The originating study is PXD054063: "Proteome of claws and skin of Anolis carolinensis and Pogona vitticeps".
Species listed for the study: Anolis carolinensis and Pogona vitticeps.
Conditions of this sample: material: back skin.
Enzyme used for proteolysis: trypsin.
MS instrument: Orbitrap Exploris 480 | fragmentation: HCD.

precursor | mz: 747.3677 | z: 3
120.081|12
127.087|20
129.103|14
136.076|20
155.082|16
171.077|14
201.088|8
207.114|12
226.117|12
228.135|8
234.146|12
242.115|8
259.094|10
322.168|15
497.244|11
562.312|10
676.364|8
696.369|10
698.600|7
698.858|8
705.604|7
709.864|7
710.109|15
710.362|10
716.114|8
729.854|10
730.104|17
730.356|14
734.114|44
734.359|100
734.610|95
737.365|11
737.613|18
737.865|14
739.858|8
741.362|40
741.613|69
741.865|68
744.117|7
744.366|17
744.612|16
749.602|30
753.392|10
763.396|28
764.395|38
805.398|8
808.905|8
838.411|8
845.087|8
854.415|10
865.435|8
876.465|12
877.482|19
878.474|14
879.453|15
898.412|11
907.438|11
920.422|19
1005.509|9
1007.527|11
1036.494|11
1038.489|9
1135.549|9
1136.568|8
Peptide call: AYK[Carbamyl]RQSEEAEELSNTNLSK (20%); alternatively [Carbamyl]-AYKRQSEEAEELSNTNLSK (10%)
Assignments (best match):
120.081|12 (unknown)
127.087|20 (unknown)
129.103|14 (y1-H2O)
136.076|20 (immonium Y)
155.082|16 (unknown)
171.077|14 (unknown)
201.088|8 (unknown)
207.114|12 (a2)
226.117|12 (unknown)
228.135|8 (unknown)
234.146|12 (y2)
242.115|8 (unknown)
259.094|10 (unknown)
322.168|15 (unknown)
497.244|11 (unknown)
562.312|10 (b4)
676.364|8 (y6)
696.369|10 (unknown)
698.600|7 (unknown)
698.858|8 (unknown)
705.604|7 (unknown)
709.864|7 (unknown)
710.109|15 (unknown)
710.362|10 (unknown)
716.114|8 (unknown)
729.854|10 (unknown)
730.104|17 (unknown)
730.356|14 (b12-H2O 2+)
734.114|44 (unknown)
734.359|100 (unknown)
734.610|95 (unknown)
737.365|11 (unknown)
737.613|18 (unknown)
737.865|14 (unknown)
739.858|8 (unknown)
741.362|40 (p-H2O 3+)
741.613|69 (unknown)
741.865|68 (unknown)
744.117|7 (unknown)
744.366|17 (unknown)
744.612|16 (unknown)
749.602|30 (unknown)
753.392|10 (unknown)
763.396|28 (y7)
764.395|38 (unknown)
805.398|8 (unknown)
808.905|8 (unknown)
838.411|8 (unknown)
845.087|8 (unknown)
854.415|10 (unknown)
865.435|8 (unknown)
876.465|12 (y8)
877.482|19 (unknown)
878.474|14 (unknown)
879.453|15 (unknown)
898.412|11 (unknown)
907.438|11 (unknown)
920.422|19 (unknown)
1005.509|9 (y9)
1007.527|11 (unknown)
1036.494|11 (unknown)
1038.489|9 (b18-H2O 2+)
1135.549|9 (unknown)
1136.568|8 (unknown)